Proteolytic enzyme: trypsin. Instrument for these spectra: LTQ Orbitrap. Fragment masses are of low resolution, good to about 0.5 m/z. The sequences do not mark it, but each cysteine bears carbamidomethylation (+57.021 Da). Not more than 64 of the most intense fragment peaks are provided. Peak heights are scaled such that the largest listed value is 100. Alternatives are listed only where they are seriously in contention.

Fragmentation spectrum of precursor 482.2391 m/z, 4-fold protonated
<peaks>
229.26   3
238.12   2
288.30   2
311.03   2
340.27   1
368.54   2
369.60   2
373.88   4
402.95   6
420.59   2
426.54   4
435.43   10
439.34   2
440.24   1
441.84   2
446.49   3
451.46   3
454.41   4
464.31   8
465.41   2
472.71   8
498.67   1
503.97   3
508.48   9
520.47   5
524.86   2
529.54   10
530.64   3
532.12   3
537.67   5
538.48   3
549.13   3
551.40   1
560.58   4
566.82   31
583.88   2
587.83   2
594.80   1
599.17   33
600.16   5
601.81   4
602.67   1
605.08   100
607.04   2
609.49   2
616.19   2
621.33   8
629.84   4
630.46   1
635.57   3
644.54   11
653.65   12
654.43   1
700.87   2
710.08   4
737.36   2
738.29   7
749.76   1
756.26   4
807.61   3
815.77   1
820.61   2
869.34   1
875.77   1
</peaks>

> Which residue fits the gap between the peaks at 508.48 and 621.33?
The difference is 112.85, which corresponds to leucine or isoleucine (L/I), residue mass 113.08.

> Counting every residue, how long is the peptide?
Peptide length = 17 residues.

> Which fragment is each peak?
y16+++: 605.08
y16-H2O+++: 599.17
y15+++: 566.82
b12++: 653.65
y11++ or b12-H2O++: 644.54
y9++: 529.54
b8++: 435.43
y4: 508.48
y5: 621.33
b14++: 738.29
b2: 229.26
y7: 807.61
y3: 451.46

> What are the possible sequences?
IDSHGEDDLHSVIGYLR
ID confidence: 0.99

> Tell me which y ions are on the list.
y3, y4, y5, y7, y9, y15 and y16.